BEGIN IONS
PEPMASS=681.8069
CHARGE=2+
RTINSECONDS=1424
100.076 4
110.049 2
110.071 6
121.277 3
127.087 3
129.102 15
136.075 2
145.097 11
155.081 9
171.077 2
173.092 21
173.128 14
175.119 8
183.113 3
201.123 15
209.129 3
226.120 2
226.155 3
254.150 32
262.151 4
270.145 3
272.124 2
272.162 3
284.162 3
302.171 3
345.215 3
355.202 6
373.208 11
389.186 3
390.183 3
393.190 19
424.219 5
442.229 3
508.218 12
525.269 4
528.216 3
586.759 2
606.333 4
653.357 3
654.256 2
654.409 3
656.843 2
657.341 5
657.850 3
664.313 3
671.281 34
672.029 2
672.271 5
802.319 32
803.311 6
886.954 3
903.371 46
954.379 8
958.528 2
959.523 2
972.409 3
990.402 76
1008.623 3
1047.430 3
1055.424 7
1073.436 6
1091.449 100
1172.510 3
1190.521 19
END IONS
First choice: ATVTSTMYDMSR (secure, 99%)
Chemical formula: C55H91N15O21S2 | Calculated monoisotopic mass: 1361.5955 Da | Error: +2.7 ppm | Intensity explained: 79% | Backbone bonds with an ion: 10 of 11 | Observed mass: 1361.599 Da | Order taken from the database: A1-T2
Ions assigned: 175.12 y1 | 262.15 y2 | 393.19 y3 | 508.22 y4 | 671.28 y5 | 802.32 y6 | 903.37 y7 | 990.40 y8 | 1091.45 y9 | 1190.52 y10 | 173.09 b2 | 272.16 b3 | 373.21 b4 | 654.26 y5-NH3 | 1073.44 y9-H2O | 1172.51 y10-H2O | 586.76 y10-H2O^2 | 155.08 b2-H2O | 254.15 b3-H2O | 355.20 b4-H2O | 442.23 b5-H2O | 145.10 a2 | 345.22 a4 | 173.13 internal TV-CO | 183.11 internal TV-H2O | 201.12 internal TV | 284.16 internal TVT-H2O | 302.17 internal TVT | 136.08 Imm-Y

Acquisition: The biological material was derived from Akkermansia muciniphila ATCC BAA-835. The sample: strain: MucT (ATCC BAA-835); material: cells; medium: basal medium; treatment: vehicle control; time: 12 h. Digestion enzyme: trypsin. Instrument and fragmentation method: Orbitrap Exploris 480, HCD.